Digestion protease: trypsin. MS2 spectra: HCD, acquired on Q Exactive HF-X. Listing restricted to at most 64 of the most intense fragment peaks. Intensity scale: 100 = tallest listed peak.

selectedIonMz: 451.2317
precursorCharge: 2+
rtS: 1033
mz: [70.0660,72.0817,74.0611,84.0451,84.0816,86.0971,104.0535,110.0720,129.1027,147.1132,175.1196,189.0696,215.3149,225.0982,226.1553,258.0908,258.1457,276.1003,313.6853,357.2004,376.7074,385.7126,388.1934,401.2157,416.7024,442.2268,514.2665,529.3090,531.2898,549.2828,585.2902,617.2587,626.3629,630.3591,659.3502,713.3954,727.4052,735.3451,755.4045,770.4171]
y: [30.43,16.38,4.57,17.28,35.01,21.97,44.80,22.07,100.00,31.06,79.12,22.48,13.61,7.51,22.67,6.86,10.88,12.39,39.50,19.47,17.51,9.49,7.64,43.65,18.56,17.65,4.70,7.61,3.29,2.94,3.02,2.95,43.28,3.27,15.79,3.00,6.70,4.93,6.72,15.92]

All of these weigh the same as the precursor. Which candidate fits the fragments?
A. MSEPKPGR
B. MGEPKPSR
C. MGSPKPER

Selected: C, MGSPKPER.

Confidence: 99%
Annotated peaks: 175.1196 [y1], 104.0535 [imm. M], 401.2157 [y3], 626.3629 [y5], 313.6853 [y5^2], 84.0816 [imm. K-17], 70.0660 [imm. P], 226.1553 [internal PK], 189.0696 [b2], 357.2004 [y6^2], 442.2268 [precursor-18^2], 376.7074 [y7-18^2], 84.0451 [imm. E-18], 770.4171 [y7], 276.1003 [b3], 385.7126 [y7^2], 529.3090 [y4], 258.0908 [b3-18], 713.3954 [y6]